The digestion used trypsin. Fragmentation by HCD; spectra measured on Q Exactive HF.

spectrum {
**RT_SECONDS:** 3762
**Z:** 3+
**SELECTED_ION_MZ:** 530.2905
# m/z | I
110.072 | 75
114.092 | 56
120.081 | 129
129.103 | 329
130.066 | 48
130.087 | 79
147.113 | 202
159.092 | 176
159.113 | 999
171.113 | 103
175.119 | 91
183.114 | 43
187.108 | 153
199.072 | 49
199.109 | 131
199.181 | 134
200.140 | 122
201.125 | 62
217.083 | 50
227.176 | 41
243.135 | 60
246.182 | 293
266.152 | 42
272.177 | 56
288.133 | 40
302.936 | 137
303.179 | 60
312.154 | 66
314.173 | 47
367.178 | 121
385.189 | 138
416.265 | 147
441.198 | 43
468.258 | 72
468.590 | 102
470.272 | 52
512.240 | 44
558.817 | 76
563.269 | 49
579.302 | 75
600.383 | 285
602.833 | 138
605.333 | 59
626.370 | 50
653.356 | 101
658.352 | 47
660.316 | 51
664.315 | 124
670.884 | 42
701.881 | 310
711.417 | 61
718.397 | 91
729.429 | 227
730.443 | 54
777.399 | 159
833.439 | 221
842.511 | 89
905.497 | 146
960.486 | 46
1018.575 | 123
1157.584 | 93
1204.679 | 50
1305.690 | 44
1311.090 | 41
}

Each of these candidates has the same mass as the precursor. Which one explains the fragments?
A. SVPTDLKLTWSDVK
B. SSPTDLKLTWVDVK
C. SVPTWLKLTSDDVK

Answer: C

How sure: confident
Peak annotations:
y1-H2O	129.103
y1-NH3	130.087
y1	147.113
imm. W	159.092
a2	159.113
internal-PT-CO	171.113
b2	187.108
internal-PT	199.109
y2	246.182
b3-H2O	266.152
internal-TW	288.133
internal-PTW-H2O	367.178
internal-PTW	385.189
y12 3+	468.258
y12 3+ M+1	468.590
y5	563.269
y10 2+	602.833
internal-PTWLK	626.370
y11 2+	653.356
y6	664.315
y12 2+	701.881
y7	777.399
y8	905.497
y9	1018.575
y11	1305.690
Apparently also in the isolation window: ESLEALLQR, charge 2, m/z 529.79; its peaks: y1 175.119, b2 217.083, y2 303.179, y3 416.265, y5 600.383, y6 729.429, y7 842.511